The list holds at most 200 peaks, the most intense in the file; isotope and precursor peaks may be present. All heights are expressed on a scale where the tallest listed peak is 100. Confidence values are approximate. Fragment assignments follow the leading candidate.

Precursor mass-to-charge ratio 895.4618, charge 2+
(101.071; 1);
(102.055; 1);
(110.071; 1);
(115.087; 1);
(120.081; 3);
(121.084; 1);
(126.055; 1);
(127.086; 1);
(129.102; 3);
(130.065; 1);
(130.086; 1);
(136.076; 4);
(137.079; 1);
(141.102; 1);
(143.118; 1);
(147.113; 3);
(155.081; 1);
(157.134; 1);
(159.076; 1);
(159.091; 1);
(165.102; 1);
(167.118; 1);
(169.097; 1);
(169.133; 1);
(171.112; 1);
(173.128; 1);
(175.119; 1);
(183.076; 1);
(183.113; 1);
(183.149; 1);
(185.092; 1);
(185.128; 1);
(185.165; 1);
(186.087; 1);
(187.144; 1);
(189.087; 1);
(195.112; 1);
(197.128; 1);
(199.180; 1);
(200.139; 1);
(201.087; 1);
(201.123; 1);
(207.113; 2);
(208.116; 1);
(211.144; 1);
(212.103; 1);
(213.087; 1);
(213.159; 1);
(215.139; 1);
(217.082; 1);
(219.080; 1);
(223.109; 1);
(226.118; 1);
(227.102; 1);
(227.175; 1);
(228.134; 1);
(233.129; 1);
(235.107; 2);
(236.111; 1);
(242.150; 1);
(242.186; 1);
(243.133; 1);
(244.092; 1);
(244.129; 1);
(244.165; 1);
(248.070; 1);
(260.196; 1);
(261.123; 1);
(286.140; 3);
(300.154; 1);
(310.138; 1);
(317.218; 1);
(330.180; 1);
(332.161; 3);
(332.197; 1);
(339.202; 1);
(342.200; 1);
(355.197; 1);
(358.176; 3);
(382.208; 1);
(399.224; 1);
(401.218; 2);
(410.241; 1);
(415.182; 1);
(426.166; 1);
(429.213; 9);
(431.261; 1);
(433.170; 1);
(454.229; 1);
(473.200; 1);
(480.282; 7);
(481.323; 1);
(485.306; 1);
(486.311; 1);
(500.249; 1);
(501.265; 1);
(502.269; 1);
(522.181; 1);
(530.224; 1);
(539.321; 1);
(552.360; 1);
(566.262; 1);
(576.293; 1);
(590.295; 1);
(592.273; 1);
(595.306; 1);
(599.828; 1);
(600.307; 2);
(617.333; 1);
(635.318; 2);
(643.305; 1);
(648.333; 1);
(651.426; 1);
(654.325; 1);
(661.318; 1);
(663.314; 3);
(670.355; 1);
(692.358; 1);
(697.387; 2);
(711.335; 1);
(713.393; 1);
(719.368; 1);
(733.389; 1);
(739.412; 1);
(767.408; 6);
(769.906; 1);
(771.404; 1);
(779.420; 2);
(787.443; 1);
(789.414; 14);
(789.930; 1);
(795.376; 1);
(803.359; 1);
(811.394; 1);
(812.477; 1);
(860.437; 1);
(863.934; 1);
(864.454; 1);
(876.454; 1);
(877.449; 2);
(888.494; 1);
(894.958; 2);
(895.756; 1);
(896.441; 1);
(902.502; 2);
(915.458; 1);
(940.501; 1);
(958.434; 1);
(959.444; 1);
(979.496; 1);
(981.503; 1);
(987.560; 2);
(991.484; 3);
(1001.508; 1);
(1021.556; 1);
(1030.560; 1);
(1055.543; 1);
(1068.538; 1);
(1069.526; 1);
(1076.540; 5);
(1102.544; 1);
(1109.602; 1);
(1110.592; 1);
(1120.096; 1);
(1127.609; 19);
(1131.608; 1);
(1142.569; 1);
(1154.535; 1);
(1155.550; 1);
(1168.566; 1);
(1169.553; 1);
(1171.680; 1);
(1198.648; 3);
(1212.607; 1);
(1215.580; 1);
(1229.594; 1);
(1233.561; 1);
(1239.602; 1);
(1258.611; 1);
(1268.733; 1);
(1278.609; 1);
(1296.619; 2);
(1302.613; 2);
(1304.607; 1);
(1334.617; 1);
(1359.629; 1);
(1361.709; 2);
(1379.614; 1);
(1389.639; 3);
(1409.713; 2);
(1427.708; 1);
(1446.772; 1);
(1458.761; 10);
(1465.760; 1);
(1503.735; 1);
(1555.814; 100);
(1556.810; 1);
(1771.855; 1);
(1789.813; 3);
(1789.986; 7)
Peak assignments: [(147.113, "y(1) +K"), (260.196, "y(2) +L"), (317.218, "y(3) +G"), (480.282, "y(4) +Y"), (595.306, "y(5) +D"), (692.358, "y(6) +P"), (789.414, "y(7) +P"), (902.502, "y(8) +L"), (1030.560, "y(9) +Q"), (1127.609, "y(10) +P"), (1198.648, "y(11) +A"), (599.828, "y(11) 2+"), (1361.709, "y(12) +Y"), (1458.761, "y(13) +P"), (1555.814, "y(14) +P"), (235.107, "b(2) +AY"), (332.161, "b(3) +P"), (429.213, "b(4) +P"), (592.273, "b(5) +Y"), (663.314, "b(6) +A"), (1001.508, "b(9) +PQL"), (129.102, "y(1)-H2O"), (130.086, "y(1)-NH3"), (242.186, "y(2)-H2O"), (771.404, "y(7)-H2O"), (1109.602, "y(10)-H2O"), (1110.592, "y(10)-NH3"), (207.113, "a(2)"), (401.218, "a(4)"), (635.318, "a(6)"), (141.102, "int AP-CO"), (143.118, "int GL-CO"), (167.118, "int PP-CO"), (169.097, "int AP"), (171.112, "int GL"), (183.149, "int LP-CO"), (185.092, "int PD-CO"), (195.112, "int PP"), (211.144, "int LP"), (213.087, "int PD"), (226.118, "int PQ"), (233.129, "int YP-CO"), (242.150, "int QL"), (261.123, "int YP"), (310.138, "int PPD"), (339.202, "int PQL"), (358.176, "int YPP"), (410.241, "int APQL"), (433.170, "int PDYG"), (473.200, "int PPDY"), (530.224, "int PPDYG"), (643.305, "int PPDYGL"), (648.333, "int PQLPPD"), (654.325, "int PPYAPQ"), (670.355, "int PYAPQL"), (101.071, "immonium Q"), (136.076, "immonium Y"), (137.079, "immonium Y isotope"), (208.116, "a(2) isotope"), (236.111, "b(2) isotope"), (1556.810, "y(14) isotope")]
Assignment: AYPPYAPQLPPDYGLK (secure, 99%)
PTMs: none | Calculated mass: 1788.9087 Da | Precursor mass error: +0.2 ppm | Intensity explained: 67% | Order not shown by the fragments: A1-Y2

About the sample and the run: Organism of origin: Nicotiana benthamiana. Sample conditions: material: leaf nuclear fractions and isolated Cajal bodies; extract: fluorescence-activated sorted nuclei and particles, crosslink reversed; method: label-free, Orbitrap Exploris 480, top20 HCD; pooled peak list. Proteolysis: trypsin. These are deconvoluted peaks, so an ion of higher charge, the precursor included, can appear at its 1+ m/z.